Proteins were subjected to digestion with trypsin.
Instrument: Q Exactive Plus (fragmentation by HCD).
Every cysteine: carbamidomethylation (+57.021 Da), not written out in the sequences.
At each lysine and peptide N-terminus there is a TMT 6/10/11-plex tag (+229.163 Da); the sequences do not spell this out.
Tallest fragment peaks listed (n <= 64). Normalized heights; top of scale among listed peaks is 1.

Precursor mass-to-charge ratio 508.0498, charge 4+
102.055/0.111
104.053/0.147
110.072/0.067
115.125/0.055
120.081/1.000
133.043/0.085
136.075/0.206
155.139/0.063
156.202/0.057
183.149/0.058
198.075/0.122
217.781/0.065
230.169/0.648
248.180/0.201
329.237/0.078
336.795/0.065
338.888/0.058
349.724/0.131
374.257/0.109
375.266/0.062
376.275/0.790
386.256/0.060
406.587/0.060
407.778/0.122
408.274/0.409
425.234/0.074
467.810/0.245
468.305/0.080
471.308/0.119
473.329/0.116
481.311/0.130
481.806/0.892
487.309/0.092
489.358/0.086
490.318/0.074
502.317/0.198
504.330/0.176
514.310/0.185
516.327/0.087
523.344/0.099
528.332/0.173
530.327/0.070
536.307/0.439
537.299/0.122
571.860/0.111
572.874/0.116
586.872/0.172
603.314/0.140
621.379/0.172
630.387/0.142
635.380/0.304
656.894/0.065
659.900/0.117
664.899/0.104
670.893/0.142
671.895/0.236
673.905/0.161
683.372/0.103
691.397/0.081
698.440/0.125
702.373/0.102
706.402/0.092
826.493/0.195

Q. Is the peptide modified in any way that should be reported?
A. Yes, modified as follows: deamidation on N2.

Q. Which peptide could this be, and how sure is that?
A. IN(+0.98)KFPLSSFCK [95%]

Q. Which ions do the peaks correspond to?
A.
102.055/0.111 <n/a>
104.053/0.147 <n/a>
110.072/0.067 <n/a>
115.125/0.055 <n/a>
120.081/1.000 <F immonium>
133.043/0.085 <C(cam) immonium>
136.075/0.206 <n/a>
155.139/0.063 <n/a>
156.202/0.057 <n/a>
183.149/0.058 <n/a>
198.075/0.122 <n/a>
217.781/0.065 <n/a>
230.169/0.648 <whole tag>
248.180/0.201 <n/a>
329.237/0.078 <n/a>
336.795/0.065 <n/a>
338.888/0.058 <n/a>
349.724/0.131 <n/a>
374.257/0.109 <n/a>
375.266/0.062 <n/a>
376.275/0.790 <y1>
386.256/0.060 <n/a>
406.587/0.060 <n/a>
407.778/0.122 <n/a>
408.274/0.409 <b3++>
425.234/0.074 <n/a>
467.810/0.245 <n/a>
468.305/0.080 <n/a>
471.308/0.119 <n/a>
473.329/0.116 <n/a>
481.311/0.130 <n/a>
481.806/0.892 <b4++>
487.309/0.092 <n/a>
489.358/0.086 <n/a>
490.318/0.074 <n/a>
502.317/0.198 <n/a>
504.330/0.176 <n/a>
514.310/0.185 <n/a>
516.327/0.087 <n/a>
523.344/0.099 <n/a>
528.332/0.173 <n/a>
530.327/0.070 <b5++>
536.307/0.439 <y2>
537.299/0.122 <n/a>
571.860/0.111 <n/a>
572.874/0.116 <n/a>
586.872/0.172 <b6++>
603.314/0.140 <n/a>
621.379/0.172 <b7-H2O++>
630.387/0.142 <b7++>
635.380/0.304 <n/a>
656.894/0.065 <n/a>
659.900/0.117 <n/a>
664.899/0.104 <b8-H2O++>
670.893/0.142 <n/a>
671.895/0.236 <n/a>
673.905/0.161 <b8++>
683.372/0.103 <y3>
691.397/0.081 <n/a>
698.440/0.125 <n/a>
702.373/0.102 <n/a>
706.402/0.092 <n/a>
826.493/0.195 <n/a>

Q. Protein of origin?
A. Lumican (LUM, P51890), residues 291 to 301.

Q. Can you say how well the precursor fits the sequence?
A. Calc. m/z 508.0494, error +0.7 ppm.

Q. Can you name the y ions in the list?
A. y1, y2 and y3.

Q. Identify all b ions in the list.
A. b3, b4, b5, b6, b7 and b8.